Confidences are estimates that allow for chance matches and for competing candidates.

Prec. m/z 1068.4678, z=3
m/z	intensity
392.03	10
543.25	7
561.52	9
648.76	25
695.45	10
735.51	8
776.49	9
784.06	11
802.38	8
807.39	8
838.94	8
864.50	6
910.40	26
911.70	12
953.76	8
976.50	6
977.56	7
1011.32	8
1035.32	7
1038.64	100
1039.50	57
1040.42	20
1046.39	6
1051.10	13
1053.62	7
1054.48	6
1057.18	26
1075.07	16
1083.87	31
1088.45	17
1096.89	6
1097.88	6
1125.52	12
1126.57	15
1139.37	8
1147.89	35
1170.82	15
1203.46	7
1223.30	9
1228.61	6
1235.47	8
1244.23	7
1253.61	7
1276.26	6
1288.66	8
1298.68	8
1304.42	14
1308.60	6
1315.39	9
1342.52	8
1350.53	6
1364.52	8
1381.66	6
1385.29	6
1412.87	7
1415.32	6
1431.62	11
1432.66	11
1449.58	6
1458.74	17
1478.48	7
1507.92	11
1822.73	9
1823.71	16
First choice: [+229.1629]-QSSYSQQPYNN[-17.0265]QGQQQNM[+15.9949]ESSGSQGGR 50%; [+229.1629]-QSSYSQQPYN[-17.0265]NQGQQQNM[+15.9949]ESSGSQGGR 20%; something else 30%
Precursor neutral mass: 3202.382 Da
Peaks accounted for (top candidate): b(5)++ (392.03); y(6)-H2O (543.25); y(6) (561.52); b(4) (695.45); y(8) (735.51); y(15)++ (784.06); y(9) (864.50); b(6) (910.40); y(18)++ (953.76); y(10) (1011.32); y(19)++ (1035.32); b(7) (1038.64); b(7) M+1 (1039.50); y(20)++ (1083.87); b(17)-H2O++ or b(17)-NH3++ (1088.45); y(11) (1125.52); y(21)++ (1147.89); b(18)++ (1170.82); b(19)++ or y(12)-H2O (1235.47); y(12) (1253.61); b(9) (1298.68); b(22)++ (1350.53); y(13)-NH3 (1364.52); y(13) (1381.66); b(23)-H2O++ (1385.29); b(10) (1412.87); b(14) (1822.73)

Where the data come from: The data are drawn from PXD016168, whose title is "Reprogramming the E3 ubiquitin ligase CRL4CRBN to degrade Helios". Organism of origin: Homo sapiens. Sample details: run type: fraction series; strain: Jurkat; material: cells; health: T-cell acute lymphoblastic leukemia cell line; time: 4 hours; tmt channels: vehicle (DMSO) x3, ALV1 1 µM, ALV2 1 µM; fraction: 12. The peptides result from digestion with trypsin. These are CID spectra acquired on Orbitrap Fusion Lumos. Fragments were measured at unit resolution, so match them within 0.5 m/z.